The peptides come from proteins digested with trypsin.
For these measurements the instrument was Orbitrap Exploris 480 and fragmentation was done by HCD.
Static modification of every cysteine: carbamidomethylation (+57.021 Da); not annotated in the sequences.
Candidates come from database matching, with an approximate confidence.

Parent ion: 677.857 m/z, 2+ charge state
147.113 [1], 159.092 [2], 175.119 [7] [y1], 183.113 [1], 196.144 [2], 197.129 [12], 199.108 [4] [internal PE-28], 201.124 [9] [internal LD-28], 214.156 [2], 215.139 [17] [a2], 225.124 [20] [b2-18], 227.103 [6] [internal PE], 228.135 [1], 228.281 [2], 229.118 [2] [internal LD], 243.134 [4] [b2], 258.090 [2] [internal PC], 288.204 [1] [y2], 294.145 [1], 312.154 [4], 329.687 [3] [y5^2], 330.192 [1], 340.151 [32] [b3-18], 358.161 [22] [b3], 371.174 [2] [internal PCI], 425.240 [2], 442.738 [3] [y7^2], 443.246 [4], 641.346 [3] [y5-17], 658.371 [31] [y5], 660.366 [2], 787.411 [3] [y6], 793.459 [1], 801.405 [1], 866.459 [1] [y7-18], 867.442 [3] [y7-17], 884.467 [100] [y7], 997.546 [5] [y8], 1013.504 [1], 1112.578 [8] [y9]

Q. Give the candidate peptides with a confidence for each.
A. ELDIPEPCIIR (near certain)

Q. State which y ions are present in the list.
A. y1, y2, y5, y6, y7, y8 and y9.

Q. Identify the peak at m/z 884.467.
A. That's y7 at m/z 884.467, in other words the last 7 residues (PEPCIIR), charge 1+.

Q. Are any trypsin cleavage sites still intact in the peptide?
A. Count: 0.

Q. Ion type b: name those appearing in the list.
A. b2 and b3.